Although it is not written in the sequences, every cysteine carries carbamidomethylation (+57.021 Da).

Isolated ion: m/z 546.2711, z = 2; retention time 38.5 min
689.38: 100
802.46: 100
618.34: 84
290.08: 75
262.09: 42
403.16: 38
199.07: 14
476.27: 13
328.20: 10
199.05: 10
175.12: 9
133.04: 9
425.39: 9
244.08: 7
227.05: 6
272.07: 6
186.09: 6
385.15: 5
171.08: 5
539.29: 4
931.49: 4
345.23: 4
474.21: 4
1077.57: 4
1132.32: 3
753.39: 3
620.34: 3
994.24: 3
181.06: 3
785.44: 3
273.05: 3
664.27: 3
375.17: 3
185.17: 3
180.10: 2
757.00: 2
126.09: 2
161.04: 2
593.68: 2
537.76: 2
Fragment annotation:
mz,ion
689.38,y6
802.46,y7
618.34,y5
290.08,b2
262.09,a2
403.16,b3
476.27,y3
328.20,y2-NH3
175.12,y1
133.04,a1
272.07,b2-H2O
385.15,b3-H2O
931.49,y8
345.23,y2
474.21,b4
785.44,y7-NH3
375.17,a3
126.09,immonium K(ac)-NH3
537.76,precursor-NH3++
Call: CELAAAMK(ac)R - very likely, 90%
Molecular formula: C44H78N14O14S2 | Calculated mass: 1090.5263 Da | Precursor mass error: +1.2 ppm | Share of listed intensity explained: 84% | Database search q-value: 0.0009 | Protein's organism: Gallus gallus | Neutral mass: 1090.528 Da

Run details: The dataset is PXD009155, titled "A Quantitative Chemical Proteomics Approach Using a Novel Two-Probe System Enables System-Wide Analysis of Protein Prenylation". The study covers Homo sapiens and Mus musculus. The peptides come from proteins digested with trypsin. Acquired on Q Exactive.